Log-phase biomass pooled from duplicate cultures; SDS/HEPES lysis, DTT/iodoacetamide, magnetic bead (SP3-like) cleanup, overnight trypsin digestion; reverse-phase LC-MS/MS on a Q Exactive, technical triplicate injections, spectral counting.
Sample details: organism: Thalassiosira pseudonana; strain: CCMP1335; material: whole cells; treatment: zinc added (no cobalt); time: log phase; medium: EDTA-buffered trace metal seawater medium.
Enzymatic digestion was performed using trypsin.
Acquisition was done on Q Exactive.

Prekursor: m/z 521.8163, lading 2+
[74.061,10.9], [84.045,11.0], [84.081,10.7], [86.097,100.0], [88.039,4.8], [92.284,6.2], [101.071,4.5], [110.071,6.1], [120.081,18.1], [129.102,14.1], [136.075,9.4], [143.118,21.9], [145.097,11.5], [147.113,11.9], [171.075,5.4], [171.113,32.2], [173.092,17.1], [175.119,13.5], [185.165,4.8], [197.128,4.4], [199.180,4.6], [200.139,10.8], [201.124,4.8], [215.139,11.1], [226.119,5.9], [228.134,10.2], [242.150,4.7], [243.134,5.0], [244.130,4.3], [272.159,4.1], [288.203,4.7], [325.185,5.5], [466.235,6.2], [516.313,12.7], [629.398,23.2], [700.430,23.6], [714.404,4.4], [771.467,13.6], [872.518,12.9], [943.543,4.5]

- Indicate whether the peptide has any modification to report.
  No, there is none to report.

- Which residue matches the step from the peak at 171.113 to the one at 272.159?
  The step is 101.046; threonine (T) has residue mass 101.048 and matches it.

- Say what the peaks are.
  T immonium 74.061, E-H2O immonium 84.045, L/I immonium 86.097, a2 143.118, int(AT-CO) 145.097, b2 171.113, int(AT) 173.092, y1 175.119, int(IE-CO) 215.139, int(ATA-H2O) 226.119, int(IE) 243.134, int(ATA) 244.130, b3 272.159, y2 288.203, b4-H2O 325.185, y4 516.313, y5 629.398, y6 700.430, y7 771.467, y8 872.518, y9 943.543

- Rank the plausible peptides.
  VATAAIEVLR
Conf.: 85%
Alternatives: VATAALEVLR [15%]
These differ only by I and L, which have the same mass.

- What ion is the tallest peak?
  The peak at m/z 86.097 is assigned to L/I immonium, which represents the immonium ion of leucine or isoleucine.

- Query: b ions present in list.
  b2 and b3.

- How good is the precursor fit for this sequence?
  By calculation the m/z is 521.8164, which means an error of -0.2 ppm.